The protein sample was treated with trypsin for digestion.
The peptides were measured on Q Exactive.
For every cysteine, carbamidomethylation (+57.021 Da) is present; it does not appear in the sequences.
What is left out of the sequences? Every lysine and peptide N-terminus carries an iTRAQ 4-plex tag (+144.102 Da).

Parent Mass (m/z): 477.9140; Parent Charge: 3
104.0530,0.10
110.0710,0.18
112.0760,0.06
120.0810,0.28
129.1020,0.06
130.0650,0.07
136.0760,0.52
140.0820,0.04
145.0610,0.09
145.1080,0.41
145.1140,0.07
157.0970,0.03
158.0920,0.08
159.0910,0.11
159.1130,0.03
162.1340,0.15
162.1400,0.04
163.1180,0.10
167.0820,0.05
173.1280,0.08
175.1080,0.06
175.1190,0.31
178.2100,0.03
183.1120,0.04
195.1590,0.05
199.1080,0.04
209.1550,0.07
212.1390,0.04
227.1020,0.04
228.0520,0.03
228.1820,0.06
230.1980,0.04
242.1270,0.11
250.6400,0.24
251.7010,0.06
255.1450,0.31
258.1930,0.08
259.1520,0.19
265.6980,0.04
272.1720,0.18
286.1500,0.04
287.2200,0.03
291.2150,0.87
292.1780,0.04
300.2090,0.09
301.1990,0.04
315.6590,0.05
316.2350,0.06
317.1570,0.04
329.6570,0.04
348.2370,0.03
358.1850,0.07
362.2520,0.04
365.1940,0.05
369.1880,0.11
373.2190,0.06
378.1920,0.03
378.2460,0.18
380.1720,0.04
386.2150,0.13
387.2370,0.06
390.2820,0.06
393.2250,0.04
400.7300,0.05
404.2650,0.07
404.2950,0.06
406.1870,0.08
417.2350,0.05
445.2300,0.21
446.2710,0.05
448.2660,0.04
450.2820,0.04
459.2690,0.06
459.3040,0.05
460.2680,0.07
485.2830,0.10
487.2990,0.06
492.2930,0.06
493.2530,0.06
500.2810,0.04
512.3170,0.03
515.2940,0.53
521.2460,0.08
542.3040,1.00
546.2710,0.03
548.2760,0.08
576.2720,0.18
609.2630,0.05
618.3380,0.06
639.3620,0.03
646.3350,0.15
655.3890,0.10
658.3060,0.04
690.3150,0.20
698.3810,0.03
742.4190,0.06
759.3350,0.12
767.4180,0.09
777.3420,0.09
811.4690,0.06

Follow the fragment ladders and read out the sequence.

For precursor m/z 477.9140 and charge 3+: neutral mass 1430.720 Da.

y ladder, read from the C-terminal end, beginning with water plus a proton (19.018):
y1 175.1190: +156.1012 = R
y2 272.1720: +97.0530 = P
y3 386.2150: +114.0430 = N
y4 485.2830: +99.0680 = V
y5 542.3040: +57.0210 = G
y6 655.3890: +113.0850 = L/I
y7 742.4190: +87.0300 = S
Interval from the last y ion to the full peptide (MH+): 689.31 = a gap (residues unknown)

b ions, from the N-terminus, starting at a proton (1.007):
b1 259.1520: +258.1447 = N with the terminal +144.10
b2 445.2300: +186.0780 = W
b3 576.2720: +131.0420 = M
b4 690.3150: +114.0430 = N
b5 777.3420: +87.0270 = S

Peptide: NWMNSLGVNPR | calculated mass: 1430.721 Da. The ladders do not distinguish L from I.

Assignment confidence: almost certain, 99%
Peak annotations: imm(M) = 104.0530, whole tag = 145.1080, y(1)-NH3 = 158.0920, imm(W) = 159.0910, y(1) = 175.1190, y(2)-NH3 = 255.1450, b(1) = 259.1520, y(2) = 272.1720, y(3)-NH3 = 369.1880, y(3) = 386.2150, a(2) = 417.2350, b(2) = 445.2300, y(4) = 485.2830, y(5) = 542.3040, a(3) = 548.2760, b(3) = 576.2720, y(6) = 655.3890, b(4) = 690.3150, y(7) = 742.4190, b(5)-H2O = 759.3350, b(5) = 777.3420